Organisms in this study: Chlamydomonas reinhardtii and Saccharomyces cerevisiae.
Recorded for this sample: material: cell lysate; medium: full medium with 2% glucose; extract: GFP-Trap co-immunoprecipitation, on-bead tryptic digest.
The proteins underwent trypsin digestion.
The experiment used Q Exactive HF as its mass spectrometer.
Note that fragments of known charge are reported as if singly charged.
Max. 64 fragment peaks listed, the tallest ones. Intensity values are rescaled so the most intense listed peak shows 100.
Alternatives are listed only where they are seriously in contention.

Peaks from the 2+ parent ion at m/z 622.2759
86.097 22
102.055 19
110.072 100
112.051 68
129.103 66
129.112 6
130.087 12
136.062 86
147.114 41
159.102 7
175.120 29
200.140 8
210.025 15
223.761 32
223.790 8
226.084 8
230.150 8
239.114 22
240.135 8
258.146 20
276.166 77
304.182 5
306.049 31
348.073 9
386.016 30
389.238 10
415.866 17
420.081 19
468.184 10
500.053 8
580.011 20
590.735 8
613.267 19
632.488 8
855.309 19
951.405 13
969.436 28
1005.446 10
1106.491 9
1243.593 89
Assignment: HTNDEEEIEK (very high, 99%)
Mods: none; Monoisotopic mass: 1242.5364 Da; Error: +0.7 ppm; Explained intensity: 37%; Bond coverage: 5 of 9; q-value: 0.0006; Protein: Pre-rRNA-processing protein ESF1 (ESF1, Q06344); Residues the ladder does not order: N3-D4, I8-E9
Marked peaks: 86.10 imm L/I | 102.06 imm E | 110.07 imm H | 129.10 y1-H2O | 130.09 y1-NH3 | 147.11 y1 | 239.11 b2 | 258.15 y2-H2O | 389.24 y3 | 468.18 b4 | 613.27 precursor-H2O 2+ | 855.31 b7 | 1005.45 y8 | 1106.49 y9